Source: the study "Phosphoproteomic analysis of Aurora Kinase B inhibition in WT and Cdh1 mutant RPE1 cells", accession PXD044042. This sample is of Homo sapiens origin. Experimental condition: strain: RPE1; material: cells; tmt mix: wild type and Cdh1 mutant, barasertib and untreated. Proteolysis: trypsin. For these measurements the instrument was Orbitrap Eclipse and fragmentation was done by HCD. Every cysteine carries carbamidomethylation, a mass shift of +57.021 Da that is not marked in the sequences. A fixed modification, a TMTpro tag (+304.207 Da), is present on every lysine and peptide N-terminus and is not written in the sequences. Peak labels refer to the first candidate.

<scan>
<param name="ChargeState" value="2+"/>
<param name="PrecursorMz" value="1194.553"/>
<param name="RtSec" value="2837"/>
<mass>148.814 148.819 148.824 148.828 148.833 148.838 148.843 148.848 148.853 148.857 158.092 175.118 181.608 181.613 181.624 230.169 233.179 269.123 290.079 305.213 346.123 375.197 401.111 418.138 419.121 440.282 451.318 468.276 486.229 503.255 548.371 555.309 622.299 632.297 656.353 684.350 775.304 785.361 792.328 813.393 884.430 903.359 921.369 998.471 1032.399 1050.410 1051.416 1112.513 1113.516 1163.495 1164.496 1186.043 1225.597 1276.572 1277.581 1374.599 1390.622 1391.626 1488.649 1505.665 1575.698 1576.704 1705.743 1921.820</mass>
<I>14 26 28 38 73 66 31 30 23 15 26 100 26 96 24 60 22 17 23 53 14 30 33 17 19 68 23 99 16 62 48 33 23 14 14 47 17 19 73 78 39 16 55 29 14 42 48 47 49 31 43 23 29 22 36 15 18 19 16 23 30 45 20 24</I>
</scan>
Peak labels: 175.12 is y1 +R, 375.20 is y3 +AE, 503.26 is y4 +Q, 632.30 is y5 +E, 792.33 is y6 +C, 921.37 is y7 +E, 1050.41 is y8 +E, 1163.50 is y9 +I, 1276.57 is y10 +L, 1390.62 is y11 +N, 1575.70 is y13 +AN, 468.28 is b1 +Y, 555.31 is b2 +S, 684.35 is b3 +E, 813.39 is b4 +E, 884.43 is b5 +A, 998.47 is b6 +N, 1112.51 is b7 +N, 1225.60 is b8 +L, 158.09 is y1-NH3, 486.23 is y4-NH3, 775.30 is y6-NH3, 903.36 is y7-H2O, 1032.40 is y8-H2O, 440.28 is a1, 656.35 is a3, 1186.04 is parent-NH3++, 290.08 is EC internal, 346.12 is SEE internal, 401.11 is EEC-H2O internal, 418.14 is CEQ internal, 419.12 is EEC internal, 305.21 is tag ion, 1051.42 is y8 M+1, 1113.52 is b7 M+1, 1164.50 is y9 M+1, 1391.63 is y11 M+1, 1576.70 is y13 M+1
Candidates:
  YSEEANNLIEECEQAER - 99%
Modified residues: only the fixed ones
Molecular formula: C92[13C]7H155N25[15N]2O39S
Intensity explained: 63%
Bonds covered: 15 of 16
Protein: ERO1-like protein alpha (ERO1A, Q96HE7)
Species: Homo sapiens
Measured neutral mass: 2387.091 Da
Residues whose order the peaks leave open: A15-E16